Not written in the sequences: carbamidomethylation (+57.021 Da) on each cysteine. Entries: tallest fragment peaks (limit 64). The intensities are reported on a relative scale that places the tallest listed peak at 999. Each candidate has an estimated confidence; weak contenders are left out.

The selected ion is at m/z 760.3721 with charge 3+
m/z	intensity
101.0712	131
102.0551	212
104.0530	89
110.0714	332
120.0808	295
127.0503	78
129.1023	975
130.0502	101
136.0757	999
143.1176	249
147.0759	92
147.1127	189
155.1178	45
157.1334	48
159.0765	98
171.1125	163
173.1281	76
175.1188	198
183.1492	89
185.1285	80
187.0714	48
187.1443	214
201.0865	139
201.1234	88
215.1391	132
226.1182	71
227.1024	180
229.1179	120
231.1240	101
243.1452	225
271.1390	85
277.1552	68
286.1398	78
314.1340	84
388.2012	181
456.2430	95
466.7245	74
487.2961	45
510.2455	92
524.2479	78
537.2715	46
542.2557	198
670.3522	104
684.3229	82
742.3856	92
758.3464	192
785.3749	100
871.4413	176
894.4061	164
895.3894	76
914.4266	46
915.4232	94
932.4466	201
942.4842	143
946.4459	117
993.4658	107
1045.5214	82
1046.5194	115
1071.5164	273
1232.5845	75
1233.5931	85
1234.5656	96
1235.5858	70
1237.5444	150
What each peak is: imm(E) 102.0551, imm(M) 104.0530, imm(H) 110.0714, imm(F) 120.0808, imm(Y) 136.0757, int. GL-28 143.1176, int. LA-28 157.1334, int. GL 171.1125, int. LA 185.1285, int. TL-28 187.1443, int. AE 201.0865, int. TL 215.1391, int. GAP 226.1182, int. PE 227.1024, int. YL 277.1552, y3-18 286.1398, int. PES 314.1340, b4 388.2012, y8^2+ 466.7245, y5-18 524.2479, y5 542.2557, y6 670.3522, b8 758.3464, y7 785.3749, b9 871.4413, y8-18 914.4266, y8-17 915.4232, y8 932.4466, b10 942.4842, y17^2+ 946.4459, y9 1045.5214, b11 1071.5164, b12 1234.5656
Best match: KMGAPESGLAEYLFDKHTLGD
Match probability: 0.99
Mods: none
Formula: C101H155N25O33S
Calculated monoisotopic mass: 2278.0940 Da
Precursor mass error: +0.2 ppm
Share of listed intensity explained: 58%
Bond coverage: 10 of 20
Source protein: Ferritin heavy chain (FTH1, P02794)
Residues: 158-178
Species: Homo sapiens
Neutral mass: 2278.094 Da
Stretches of unproven order: K1-A4, P5-G8, H17-D21

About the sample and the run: The specimen is from Homo sapiens. Conditions of this sample: run type: fraction series; material: post-mortem brain tissue; clinical group: dementia; fraction: ERLIC fraction 10. Fragmentation: HCD.